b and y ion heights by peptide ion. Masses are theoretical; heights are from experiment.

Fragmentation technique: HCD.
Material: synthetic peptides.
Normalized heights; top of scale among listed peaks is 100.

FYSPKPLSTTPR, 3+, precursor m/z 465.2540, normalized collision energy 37
175.1190	7	y1
272.1717	10	y2
311.1390	6	b2
373.2194	5	y3
386.2216	7	y7++
450.2691	6	y8++
474.2671	7	y4
498.7955	1	y9++
542.3115	4	y10++
561.2991	24	y5
674.3832	11	y6
771.4359	100	y7
899.5309	7	y8
996.5837	3	y9

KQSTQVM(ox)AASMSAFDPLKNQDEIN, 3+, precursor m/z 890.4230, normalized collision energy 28
133.0608	24	y1
246.1448	14	y2
344.1928	2	b3
410.2051	4	b7++
445.7237	5	b8++
481.2422	4	b9++
524.7582	5	b10++
633.7945	4	b12++
672.3675	6	b6
819.4029	5	b7
890.4400	100	b8
961.4772	7	b9
1026.4980	7	b19++
1048.5092	5	b10
1070.5476	7	y9
1090.5273	3	b20++
1148.0409	10	b21++
1179.5497	5	b11
1212.5621	20	b22++

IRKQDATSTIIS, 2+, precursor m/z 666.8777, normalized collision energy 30
106.0499	3	y1
219.1339	38	y2
270.1924	6	b2
407.2325	5	b7++
450.7485	9	b8++
501.2724	60	b9++
557.8144	100	b10++
614.3564	33	b11++
641.3729	9	b5
712.4100	9	b6
813.4577	12	b7
900.4897	6	b8
1001.5374	24	b9
1114.6215	56	b10

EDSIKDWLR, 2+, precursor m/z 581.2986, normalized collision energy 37
175.1190	53	y1
245.0768	29	b2
288.2030	13	y2
332.1089	23	b3
359.2057	20	y5++
415.7478	5	y6++
459.2638	13	y7++
474.2823	99	y3
516.7773	10	y8++
573.2878	2	b5
589.3093	87	y4
688.3148	2	b6
717.4042	100	y5
830.4883	15	y6
917.5203	17	y7
1032.5472	4	y8

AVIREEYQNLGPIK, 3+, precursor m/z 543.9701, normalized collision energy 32
147.1128	34	y1
171.1128	29	b2
260.1969	7	y2
284.1969	4	b3
349.6952	3	b6++
357.2496	12	y3
414.2711	47	y4
431.2269	2	b7++
440.2980	3	b4
495.2562	3	b8++
527.3552	16	y5
531.2849	3	y9++
552.2776	5	b9++
569.3406	3	b5
608.8196	3	b10++
641.3981	34	y6
673.8568	11	y11++
698.3832	43	b6
730.3988	100	y12++
769.4567	8	y7
779.9330	11	y13++
861.4465	24	b7
932.5200	3	y8
989.5051	13	b8
1103.5480	15	b9

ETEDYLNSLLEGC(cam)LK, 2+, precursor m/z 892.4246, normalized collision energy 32
147.1128	10	y1
231.0975	15	b2
260.1969	10	y2
360.1401	3	b3
420.2275	15	y3
475.1671	16	b4
477.2490	67	y4
606.2916	50	y5
638.2304	10	b5
719.3756	52	y6
751.3145	5	b6
832.4597	25	y7
919.4918	51	y8
1033.5347	100	y9
1146.6188	61	y10
1309.6820	22	y11
1424.7090	17	y12
1553.7516	9	y13

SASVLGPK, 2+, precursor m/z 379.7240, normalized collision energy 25
147.1128	3	y1
159.0764	31	b2
244.1656	6	y2
246.1084	3	b3
301.1870	15	y3
336.2080	1	y7++
414.2711	17	y4
513.3395	9	y5
600.3715	100	y6
671.4086	10	y7

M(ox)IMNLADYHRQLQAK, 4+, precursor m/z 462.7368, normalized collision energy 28
147.1128	15	y1
218.1499	5	y2
261.1267	8	b2
294.1792	3	y5++
348.5297	20	y8+++
372.2298	4	y6++
386.8720	8	y9+++
392.1672	5	b3
410.5510	6	y10+++
440.7592	15	y7++
486.2600	2	y12+++
506.2101	16	b4
522.2909	27	y8++
529.9402	5	y13+++
579.8044	100	y9++
615.3229	55	y10++
619.2942	16	b5
671.8649	18	y11++
728.8864	20	y12++
743.4523	2	y6
794.4067	4	y13++

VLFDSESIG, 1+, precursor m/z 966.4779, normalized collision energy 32
189.1234	5	y2
213.1598	100	b2
276.1554	5	y3
360.2282	17	b3
405.1980	2	y4
475.2551	40	b4
492.2300	2	y5
562.2871	19	b5
691.3297	13	b6
778.3618	17	b7
891.4458	3	b8

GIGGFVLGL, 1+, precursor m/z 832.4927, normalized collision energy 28
171.1128	3	b2
189.1234	3	y2
228.1343	2	b3
285.1557	5	b4
302.2074	9	y3
401.2758	11	y4
432.2242	35	b5
531.2925	100	b6
548.3442	2	y5
644.3766	33	b7
662.3872	3	y7
701.3981	9	b8

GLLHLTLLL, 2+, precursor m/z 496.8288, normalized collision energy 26
132.1019	56	y1
245.1860	25	y2
374.7394	5	b7++
421.2558	3	b4
431.2815	6	b8++
534.3398	7	b5
635.3875	19	b6
748.4716	100	b7
822.5447	1	y7
861.5557	72	b8

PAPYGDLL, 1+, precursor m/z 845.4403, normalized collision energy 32
169.0972	18	b2
245.1860	6	y2
266.1499	5	b3
429.2133	7	b4
486.2347	5	b5
580.2977	6	y5
601.2617	21	b6
677.3505	100	y6
714.3457	6	b7
748.3876	13	y7